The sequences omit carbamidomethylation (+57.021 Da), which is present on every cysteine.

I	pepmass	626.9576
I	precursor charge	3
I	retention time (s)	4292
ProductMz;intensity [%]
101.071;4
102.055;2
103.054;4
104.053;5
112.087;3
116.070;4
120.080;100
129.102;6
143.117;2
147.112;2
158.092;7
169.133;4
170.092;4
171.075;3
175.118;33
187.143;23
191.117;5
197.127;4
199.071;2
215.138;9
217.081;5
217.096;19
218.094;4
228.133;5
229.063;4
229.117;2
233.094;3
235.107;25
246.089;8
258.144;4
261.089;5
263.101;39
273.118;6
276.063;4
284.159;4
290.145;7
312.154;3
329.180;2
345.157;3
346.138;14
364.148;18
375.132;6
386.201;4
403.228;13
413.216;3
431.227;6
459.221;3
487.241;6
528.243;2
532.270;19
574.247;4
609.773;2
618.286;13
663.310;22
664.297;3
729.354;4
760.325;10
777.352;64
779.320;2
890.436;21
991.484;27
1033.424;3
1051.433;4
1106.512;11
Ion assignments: 129.102 = y1-H2O | 104.053 = imm. M | 729.354 = b7 | 386.201 = y3-H2O | 1051.433 = y9 | 258.144 = y2-NH3 | 101.071 = imm. Q | 1033.424 = y9-H2O | 664.297 = y5 | 147.112 = y1 | 143.117 = a2 | 779.320 = y6 | 102.055 = imm. E
Candidate: LGVDCLAVGTNDMEEQK (0.90)
Elemental formula: C76H127N21O30S2
Calculated mass: 1877.8499 Da
Matched intensity: 7%
Cleavages seen: 5 of 16
Measured neutral mass: 1877.851 Da
Further peaks fit a co-eluting peptide: FDTLNMELDR, 2+, precursor 627.29. Ions: 175.118 = y1 | 263.101 = b2 | 290.145 = y2 | 364.148 = b3 | 403.228 = y3 | 532.270 = y4 | 663.310 = y5 | 777.352 = y6 | 890.436 = y7 | 991.484 = y8 | 1106.512 = y9

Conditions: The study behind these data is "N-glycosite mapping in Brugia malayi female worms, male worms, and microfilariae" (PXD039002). Species of origin: Brugia malayi. Conditions of this sample: material: whole worms; time: adult female; treatment: PNGase F deglycosylation in 18O water; extract: total tryptic peptides (no enrichment). Digestion of the proteins employed trypsin. How were the spectra acquired? On Q Exactive, using HCD.